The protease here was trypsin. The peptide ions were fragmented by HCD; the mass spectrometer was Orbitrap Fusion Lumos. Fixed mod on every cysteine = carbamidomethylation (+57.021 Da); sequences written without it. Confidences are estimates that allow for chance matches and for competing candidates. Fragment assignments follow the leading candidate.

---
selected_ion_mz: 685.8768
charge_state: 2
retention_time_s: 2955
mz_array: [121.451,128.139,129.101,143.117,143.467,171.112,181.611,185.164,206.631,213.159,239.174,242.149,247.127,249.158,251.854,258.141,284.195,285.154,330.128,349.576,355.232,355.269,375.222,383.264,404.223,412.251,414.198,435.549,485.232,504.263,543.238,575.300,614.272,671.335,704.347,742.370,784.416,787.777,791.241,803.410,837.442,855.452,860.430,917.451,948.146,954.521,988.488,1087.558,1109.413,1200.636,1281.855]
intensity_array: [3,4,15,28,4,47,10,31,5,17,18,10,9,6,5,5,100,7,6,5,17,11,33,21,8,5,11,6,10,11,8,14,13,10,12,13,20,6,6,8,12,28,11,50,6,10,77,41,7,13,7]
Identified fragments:
y2 +LD	247.127
y3 +K	375.222
y4 +E	504.263
y5 +A	575.300
y6 +E	704.347
y7 +V	803.410
y8 +G	860.430
y9 +G	917.451
y10 +A	988.488
y11 +V	1087.558
y12 +L	1200.636
b2 +AV	171.112
b3 +L	284.195
b4 +V	383.264
a2	143.117
a4	355.269
int VL-CO	185.164
int VL	213.159
int EK	258.141
int VAGG	285.154
int EAE	330.128
ID: AVLVAGGVEAEKLD
Probability: 99%
Modified residues: none | Monoisotopic mass: 1369.7453 Da | Cleavages seen: 11 of 13 | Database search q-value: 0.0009 | Specificity: one end was not made by the enzyme | Order taken from the database: A1-V2, L13-D14